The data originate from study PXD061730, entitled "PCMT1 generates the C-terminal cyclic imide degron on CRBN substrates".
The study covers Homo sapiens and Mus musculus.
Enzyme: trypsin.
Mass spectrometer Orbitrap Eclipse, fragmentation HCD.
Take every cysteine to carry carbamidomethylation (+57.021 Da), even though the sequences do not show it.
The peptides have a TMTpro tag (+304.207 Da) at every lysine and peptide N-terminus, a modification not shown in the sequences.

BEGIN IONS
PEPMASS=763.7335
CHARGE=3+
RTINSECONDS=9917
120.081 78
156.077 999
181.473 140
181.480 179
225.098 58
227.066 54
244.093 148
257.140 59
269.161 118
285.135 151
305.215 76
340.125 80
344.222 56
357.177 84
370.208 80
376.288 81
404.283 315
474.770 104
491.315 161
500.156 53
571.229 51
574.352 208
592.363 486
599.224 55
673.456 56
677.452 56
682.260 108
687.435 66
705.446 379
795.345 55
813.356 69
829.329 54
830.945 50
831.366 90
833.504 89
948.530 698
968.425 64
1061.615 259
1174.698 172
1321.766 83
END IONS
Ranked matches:
1) VSTLQDLLFHSDCVTLH [firm]
Molecular formula: C95[13C]7H162N24[15N]2O31S | Calculated monoisotopic mass: 2288.1796 Da | Mass error: -0.4 ppm | Matched intensity: 85% | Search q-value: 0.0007 | Precursor neutral mass: 2288.179 Da | Stretches of unproven order: S11-D12, C13-V14
Peak annotations: imm F at 120.081; y1 at 156.077; int HS at 225.098; int QD at 244.093; int FH-28 at 257.140; y2 at 269.161; int FH at 285.135; tag ion at 305.215; int HSD at 340.125; int LQD at 357.177; y3 at 370.208; a1 at 376.288; b1 at 404.283; b2 at 491.315; int HSDC at 500.156; b3-18 at 574.352; b3 at 592.363; a4 at 677.452; b4-18 at 687.435; b4 at 705.446; y7-18 at 813.356; b12^2+ at 830.945; y7 at 831.366; b5 at 833.504; b6 at 948.530; y8 at 968.425; b7 at 1061.615; b8 at 1174.698; b9 at 1321.766